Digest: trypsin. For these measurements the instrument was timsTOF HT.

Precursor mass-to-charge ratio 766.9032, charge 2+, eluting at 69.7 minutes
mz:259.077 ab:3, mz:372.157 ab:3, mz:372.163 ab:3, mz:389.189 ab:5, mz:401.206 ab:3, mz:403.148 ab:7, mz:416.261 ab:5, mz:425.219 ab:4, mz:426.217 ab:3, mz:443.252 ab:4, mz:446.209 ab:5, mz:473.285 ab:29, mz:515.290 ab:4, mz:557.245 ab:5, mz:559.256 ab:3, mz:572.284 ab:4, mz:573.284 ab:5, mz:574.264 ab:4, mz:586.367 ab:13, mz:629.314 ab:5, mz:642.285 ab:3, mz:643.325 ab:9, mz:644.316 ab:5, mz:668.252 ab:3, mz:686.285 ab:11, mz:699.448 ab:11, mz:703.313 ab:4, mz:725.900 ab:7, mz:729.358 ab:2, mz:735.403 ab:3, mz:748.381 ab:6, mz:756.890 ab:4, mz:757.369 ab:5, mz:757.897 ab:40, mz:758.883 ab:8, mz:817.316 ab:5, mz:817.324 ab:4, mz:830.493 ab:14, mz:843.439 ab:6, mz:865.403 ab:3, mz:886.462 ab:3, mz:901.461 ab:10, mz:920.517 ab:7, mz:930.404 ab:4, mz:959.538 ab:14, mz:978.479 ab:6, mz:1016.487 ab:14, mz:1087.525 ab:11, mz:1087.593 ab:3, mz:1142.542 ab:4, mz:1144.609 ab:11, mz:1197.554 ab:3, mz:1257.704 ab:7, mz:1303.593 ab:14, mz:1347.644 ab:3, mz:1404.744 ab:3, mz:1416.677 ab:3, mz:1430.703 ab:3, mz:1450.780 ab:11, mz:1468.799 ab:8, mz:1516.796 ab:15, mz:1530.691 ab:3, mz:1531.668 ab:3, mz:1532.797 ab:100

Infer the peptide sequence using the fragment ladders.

The precursor is at m/z 766.9032, its charge is 2+, and its neutral mass is 1531.792 Da.

Beginning at water plus a proton (19.018), read the y ions from the C-terminus:
y? 416.261: +397.243 = a gap, not read here
y? 473.285: +57.024 = G
y? 586.367: +113.082 = L/I
y? 699.448: +113.081 = L/I
y? 830.493: +131.045 = M
y? 959.538: +129.045 = E
y? 1087.593: +128.055 = Q
y? 1144.609: +57.016 = G
y? 1257.704: +113.095 = L/I
y? 1404.744: +147.040 = M(+15.99)
From the last y ion up to MH+: 128.06 = Q

b ladder, starting at 1.007 for a proton, read from the N-terminus:
b? 389.189: +388.182 = a gap, not read here
b? 446.209: +57.020 = G
b? 574.264: +128.055 = Q
b? 703.313: +129.049 = E

Partial sequence: QM(ox)LGQEMLLG(397.243 Da). Any L could be I.

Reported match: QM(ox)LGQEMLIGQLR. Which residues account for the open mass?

Gap 397.243 -> QLR (397.244)
Total: 1531.785 Da calculated, 1531.792 Da from the precursor.

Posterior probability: 0.99
Peak annotations:
1532.797,precursor
757.897,precursor-H2O++
473.285,y4
830.493,y7
959.538,y8
586.367,y5
686.285,b6-NH3
699.448,y6
1144.609,y10
1257.704,y11
416.261,y3
389.189,b3
446.209,b4
557.245,b5-NH3
817.324,b7-NH3
703.313,b6
930.404,b8-NH3
574.264,b5
1087.593,y9
259.077,b2-NH3
1404.744,y12
372.157,b3-NH3